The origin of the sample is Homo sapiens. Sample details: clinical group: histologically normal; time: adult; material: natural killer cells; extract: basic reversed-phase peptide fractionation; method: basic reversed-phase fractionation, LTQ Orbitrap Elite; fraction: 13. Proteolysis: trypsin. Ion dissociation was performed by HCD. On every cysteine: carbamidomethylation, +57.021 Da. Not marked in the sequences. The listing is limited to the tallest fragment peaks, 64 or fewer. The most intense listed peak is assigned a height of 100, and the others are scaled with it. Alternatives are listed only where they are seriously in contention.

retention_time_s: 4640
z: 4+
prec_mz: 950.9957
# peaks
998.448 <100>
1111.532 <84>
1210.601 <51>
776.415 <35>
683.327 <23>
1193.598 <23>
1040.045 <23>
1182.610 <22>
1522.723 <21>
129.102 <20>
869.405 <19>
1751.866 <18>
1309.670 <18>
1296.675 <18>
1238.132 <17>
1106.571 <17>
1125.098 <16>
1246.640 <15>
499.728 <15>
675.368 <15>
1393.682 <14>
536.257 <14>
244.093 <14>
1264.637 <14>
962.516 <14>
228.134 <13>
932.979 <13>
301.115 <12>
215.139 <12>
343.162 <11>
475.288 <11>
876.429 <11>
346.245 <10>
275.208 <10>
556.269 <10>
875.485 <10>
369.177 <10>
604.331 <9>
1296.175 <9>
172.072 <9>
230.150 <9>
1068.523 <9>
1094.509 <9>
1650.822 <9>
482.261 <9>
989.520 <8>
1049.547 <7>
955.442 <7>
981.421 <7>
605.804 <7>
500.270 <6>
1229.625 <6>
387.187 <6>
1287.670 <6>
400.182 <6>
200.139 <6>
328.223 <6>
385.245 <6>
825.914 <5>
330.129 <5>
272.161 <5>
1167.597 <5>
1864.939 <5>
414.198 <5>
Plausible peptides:
1. (+43.01)-QLNHFWEIVVQDGITLITKEEASGSSVTAEEAKK	very high
Elemental formula: C167H266N44O57 | Calculated mass: 3799.9268 Da | Matched intensity: 96% | Cleavages seen: 29 of 33
Peak annotations: 129.102 [y(1)-H2O], 172.072 [b(1)], 200.139 [internal AK], 215.139 [internal IT], 228.134 [internal LN], 230.150 [internal TK], 244.093 [internal QD], 272.161 [internal GIT], 275.208 [y(2)], 301.115 [internal QDG], 328.223 [internal ITL], 330.129 [internal EEA], 343.162 [internal VQD], 346.245 [y(3)], 369.177 [internal KEE-H2O], 385.245 [internal GITL], 387.187 [internal KEE], 400.182 [internal VQDG], 414.198 [internal QDGI], 475.288 [y(4)], 499.728 [b(7)++], 536.257 [b(4)], 556.269 [b(8)++], 604.331 [y(5)], 605.804 [b(9)++], 675.368 [y(6)], 683.327 [b(5)], 776.415 [y(7)], 825.914 [y(16)++], 869.405 [b(6)], 875.485 [y(8)], 876.429 [y(17)++], 932.979 [y(18)++], 962.516 [y(9)], 981.421 [b(7)-NH3], 989.520 [y(19)++], 998.448 [b(7)], 1040.045 [y(20)++], 1049.547 [y(10)], 1094.509 [b(8)-NH3], 1106.571 [y(11)], 1111.532 [b(8)], 1125.098 [y(22)++], 1182.610 [y(23)++], 1193.598 [y(12)], 1210.601 [b(9)], 1238.132 [y(24)-NH3++], 1246.640 [y(24)++], 1264.637 [y(13)], 1287.670 [y(25)-NH3++], 1296.175 [y(25)++], 1296.675 [y(25)++ isotope], 1309.670 [b(10)], 1393.682 [y(14)], 1522.723 [y(15)], 1650.822 [y(16)], 1751.866 [y(17)], 1864.939 [y(18)]